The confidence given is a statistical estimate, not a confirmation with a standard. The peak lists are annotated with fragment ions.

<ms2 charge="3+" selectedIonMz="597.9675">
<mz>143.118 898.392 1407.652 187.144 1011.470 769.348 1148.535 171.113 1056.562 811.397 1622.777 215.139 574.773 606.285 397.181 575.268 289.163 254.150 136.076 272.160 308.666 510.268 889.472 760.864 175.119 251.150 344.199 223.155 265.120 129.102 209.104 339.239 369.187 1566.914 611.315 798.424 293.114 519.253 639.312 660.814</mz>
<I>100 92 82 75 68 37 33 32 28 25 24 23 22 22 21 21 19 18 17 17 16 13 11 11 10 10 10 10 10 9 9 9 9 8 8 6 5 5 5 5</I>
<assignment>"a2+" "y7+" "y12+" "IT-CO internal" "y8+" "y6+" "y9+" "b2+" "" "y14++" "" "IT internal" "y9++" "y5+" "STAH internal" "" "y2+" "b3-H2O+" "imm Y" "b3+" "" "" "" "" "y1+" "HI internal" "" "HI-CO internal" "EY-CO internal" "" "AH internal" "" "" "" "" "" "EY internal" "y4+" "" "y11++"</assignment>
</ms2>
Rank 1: GITISTAHIEYSTENR (confidence 0.99)
Precursor error: +0.4 ppm
Matched intensity: 80%
Cleavages seen: 12 of 15
Protein's organism: Verticillium dahliae

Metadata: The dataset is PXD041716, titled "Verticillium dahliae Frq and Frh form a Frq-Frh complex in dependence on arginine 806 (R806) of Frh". Taxon: Verticillium dahliae JR2. The study tests whether the clock proteins Frq and Frh of the plant pathogenic fungus Verticillium dahliae form a complex, and whether this depends on arginine 806 of Frh. GFP pull-downs from strains expressing Frh-GFP or Frh(R806H)-GFP were compared with a wild-type control carrying free GFP, in three biological replicates. Digestion enzyme: trypsin. Instrument for these spectra: Q Exactive HF. The software merged each recognised isotope cluster into one peak at charge 1.